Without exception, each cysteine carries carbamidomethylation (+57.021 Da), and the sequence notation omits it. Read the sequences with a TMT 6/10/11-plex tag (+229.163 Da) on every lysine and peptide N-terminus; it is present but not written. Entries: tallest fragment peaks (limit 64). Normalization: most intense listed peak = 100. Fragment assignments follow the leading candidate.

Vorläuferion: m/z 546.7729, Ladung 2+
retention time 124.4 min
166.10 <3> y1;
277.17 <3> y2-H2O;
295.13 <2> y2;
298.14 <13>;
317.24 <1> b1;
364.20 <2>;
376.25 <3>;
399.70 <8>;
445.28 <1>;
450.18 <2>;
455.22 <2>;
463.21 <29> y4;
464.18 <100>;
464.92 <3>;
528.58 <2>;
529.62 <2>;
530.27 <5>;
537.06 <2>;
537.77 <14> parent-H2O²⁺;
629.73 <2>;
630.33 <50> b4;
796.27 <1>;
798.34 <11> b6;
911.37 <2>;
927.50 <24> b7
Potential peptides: {"SPSEPAEF": "99%"}
Modified residues: only the fixed ones
Chemical formula: C46[13C]4H74N9[15N]O17
Explained intensity: 48%
Cleavages seen: 4 of 7
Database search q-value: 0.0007
Source protein: 3-mercaptopyruvate sulfurtransferase (Mpst, P97532)
Taxon: Rattus norvegicus
Measured neutral mass: 1091.531 Da
Termini: one end was not made by the enzyme
Order taken from the database: P2-E4, P5-A6

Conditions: In terms of species, the sample is from Rattus norvegicus. Recorded for this sample: strain: Han Wistar (RjHan:WI); time: 12 weeks on diet; diet: CDAA and CSAA animals mixed in one TMT plex. Digested with trypsin. Note that the data were acquired on Orbitrap Fusion Lumos with CID fragmentation. Fragment tolerance: 0.5 m/z.